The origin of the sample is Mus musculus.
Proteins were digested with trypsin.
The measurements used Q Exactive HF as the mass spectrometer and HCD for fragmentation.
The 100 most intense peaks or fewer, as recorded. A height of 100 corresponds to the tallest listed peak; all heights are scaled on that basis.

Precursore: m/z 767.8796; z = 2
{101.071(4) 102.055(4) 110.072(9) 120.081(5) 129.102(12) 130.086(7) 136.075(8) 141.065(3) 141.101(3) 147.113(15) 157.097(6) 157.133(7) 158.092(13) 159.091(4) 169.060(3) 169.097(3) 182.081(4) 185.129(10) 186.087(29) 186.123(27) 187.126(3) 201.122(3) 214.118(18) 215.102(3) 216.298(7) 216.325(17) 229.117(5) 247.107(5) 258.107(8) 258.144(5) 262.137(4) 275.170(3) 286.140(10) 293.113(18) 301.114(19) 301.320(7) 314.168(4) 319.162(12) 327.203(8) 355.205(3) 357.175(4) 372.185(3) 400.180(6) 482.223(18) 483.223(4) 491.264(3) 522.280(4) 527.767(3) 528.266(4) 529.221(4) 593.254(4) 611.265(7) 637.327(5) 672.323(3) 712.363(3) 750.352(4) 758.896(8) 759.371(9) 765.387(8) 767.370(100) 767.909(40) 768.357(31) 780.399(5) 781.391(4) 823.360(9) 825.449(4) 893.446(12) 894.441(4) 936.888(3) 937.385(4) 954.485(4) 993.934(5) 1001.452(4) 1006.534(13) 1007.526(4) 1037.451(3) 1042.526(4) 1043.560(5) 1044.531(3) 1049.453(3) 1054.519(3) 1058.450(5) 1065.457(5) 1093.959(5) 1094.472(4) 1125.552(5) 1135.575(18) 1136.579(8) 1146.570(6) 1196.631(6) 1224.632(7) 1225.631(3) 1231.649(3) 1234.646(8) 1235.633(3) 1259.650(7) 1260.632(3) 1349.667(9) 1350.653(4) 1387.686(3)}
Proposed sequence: NADVELQQRAVEY
Probability correct: 0.99
Modified residues: none | Molecular formula: C65H103N19O24 | Intensity explained: 30% | Bond coverage: 11 of 12 | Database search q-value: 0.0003 | Observed mass: 1533.745 Da | Order not shown by the fragments: N1-A2
Annotated peaks: 101.071: immonium Q, 102.055: immonium E, 136.075: immonium Y, 158.092: a2, 169.060: b2-NH3, 182.081: y1, 186.087: b2, 286.140: internal ADV, 293.113: y2-H2O, 301.114: b3, 372.185: a4, 400.180: b4, 527.767: b9²⁺, 528.266: b9²⁺+i, 529.221: b5, 637.327: y5, 759.371: parent-NH3²⁺, 765.387: y6, 893.446: y7, 1006.534: y8, 1054.519: b9, 1125.552: b10, 1135.575: y9, 1136.579: y9+i, 1196.631: a11, 1224.632: b11, 1225.631: b11+i, 1234.646: y10, 1349.667: y11